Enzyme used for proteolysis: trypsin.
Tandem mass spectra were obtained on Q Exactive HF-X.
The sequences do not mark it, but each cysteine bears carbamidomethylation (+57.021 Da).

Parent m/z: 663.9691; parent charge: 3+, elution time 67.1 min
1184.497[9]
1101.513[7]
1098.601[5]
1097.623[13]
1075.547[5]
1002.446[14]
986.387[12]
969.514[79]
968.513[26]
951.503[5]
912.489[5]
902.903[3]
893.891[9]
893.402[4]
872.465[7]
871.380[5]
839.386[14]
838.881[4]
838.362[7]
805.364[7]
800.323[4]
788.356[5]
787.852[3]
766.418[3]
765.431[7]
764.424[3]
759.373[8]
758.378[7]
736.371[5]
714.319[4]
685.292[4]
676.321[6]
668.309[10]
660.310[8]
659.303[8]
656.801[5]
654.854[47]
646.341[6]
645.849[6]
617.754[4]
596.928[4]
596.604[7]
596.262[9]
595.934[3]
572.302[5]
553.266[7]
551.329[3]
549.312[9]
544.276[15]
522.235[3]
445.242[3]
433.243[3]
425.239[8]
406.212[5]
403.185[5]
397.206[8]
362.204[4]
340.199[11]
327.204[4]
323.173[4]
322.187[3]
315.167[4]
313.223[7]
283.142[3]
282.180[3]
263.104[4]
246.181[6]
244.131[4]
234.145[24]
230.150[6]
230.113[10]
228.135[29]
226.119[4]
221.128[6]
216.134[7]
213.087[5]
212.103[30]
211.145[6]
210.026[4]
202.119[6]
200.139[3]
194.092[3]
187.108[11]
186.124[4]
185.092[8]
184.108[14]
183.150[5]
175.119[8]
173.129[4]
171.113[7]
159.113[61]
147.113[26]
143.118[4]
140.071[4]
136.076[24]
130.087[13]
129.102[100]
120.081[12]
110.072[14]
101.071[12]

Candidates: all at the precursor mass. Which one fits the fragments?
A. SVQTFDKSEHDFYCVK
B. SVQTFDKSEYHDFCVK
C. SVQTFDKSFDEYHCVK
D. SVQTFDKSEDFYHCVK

Answer: B

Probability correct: 99%
Ions assigned: 147.113 y1 | 246.181 y2 | 406.212 y3 | 668.309 y5 | 805.364 y6 | 403.185 y6++ | 1184.497 y9 | 656.801 y10++ | 714.319 y11++ | 787.852 y12++ | 838.362 y13++ | 187.108 b2 | 315.167 b3 | 129.102 y1-H2O | 130.087 y1-NH3 | 893.402 y14-H2O++ | 893.891 y14-NH3++ | 660.310 b6-H2O | 159.113 a2 | 101.071 Imm-Q | 110.072 Imm-H | 120.081 Imm-F | 136.076 Imm-Y | 788.356 y12++ iso1
Apparently also in the isolation window: QTKPLVDFYSK, 2+, precursor 663.36. Ions: 230.113 b2 | 234.145 y2 | 397.206 y3 | 544.276 y4 | 659.303 y5 | 968.513 y8